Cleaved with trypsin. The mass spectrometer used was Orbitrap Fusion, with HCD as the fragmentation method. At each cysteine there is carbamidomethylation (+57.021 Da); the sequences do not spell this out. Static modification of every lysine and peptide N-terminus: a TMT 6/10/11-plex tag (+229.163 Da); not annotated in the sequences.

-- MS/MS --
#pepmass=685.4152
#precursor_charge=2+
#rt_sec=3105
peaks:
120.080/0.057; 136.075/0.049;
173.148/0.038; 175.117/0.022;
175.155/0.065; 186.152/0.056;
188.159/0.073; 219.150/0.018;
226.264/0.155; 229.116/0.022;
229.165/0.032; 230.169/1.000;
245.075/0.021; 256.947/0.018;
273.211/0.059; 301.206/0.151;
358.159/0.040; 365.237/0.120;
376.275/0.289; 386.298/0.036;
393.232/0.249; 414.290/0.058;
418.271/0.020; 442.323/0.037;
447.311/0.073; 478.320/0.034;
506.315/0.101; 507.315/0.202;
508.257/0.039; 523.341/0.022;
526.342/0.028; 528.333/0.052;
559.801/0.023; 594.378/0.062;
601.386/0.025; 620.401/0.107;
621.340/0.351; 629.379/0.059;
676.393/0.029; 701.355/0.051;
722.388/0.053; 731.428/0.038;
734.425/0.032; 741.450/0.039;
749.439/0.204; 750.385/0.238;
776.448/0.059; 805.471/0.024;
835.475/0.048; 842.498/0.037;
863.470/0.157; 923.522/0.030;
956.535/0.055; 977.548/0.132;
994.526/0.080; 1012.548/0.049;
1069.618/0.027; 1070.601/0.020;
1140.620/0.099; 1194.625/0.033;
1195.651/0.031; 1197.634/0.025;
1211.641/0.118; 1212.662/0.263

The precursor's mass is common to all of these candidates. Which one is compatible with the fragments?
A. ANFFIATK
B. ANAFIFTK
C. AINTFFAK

Answer: C, AINTFFAK. Matched b and y fragment ions: 3 for A, 3 for B and 13 for C.

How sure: 99%
Interpreted peaks:
- 120.080: immonium F
- 230.169: whole tag
- 273.211: a_1
- 301.206: b_1
- 376.275: y_1
- 386.298: a_2
- 414.290: b_2
- 447.311: y_2
- 528.333: b_3
- 594.378: y_3
- 601.386: a_4
- 629.379: b_4
- 741.450: y_4
- 776.448: b_5
- 842.498: y_5
- 923.522: b_6
- 956.535: y_6
- 1069.618: y_7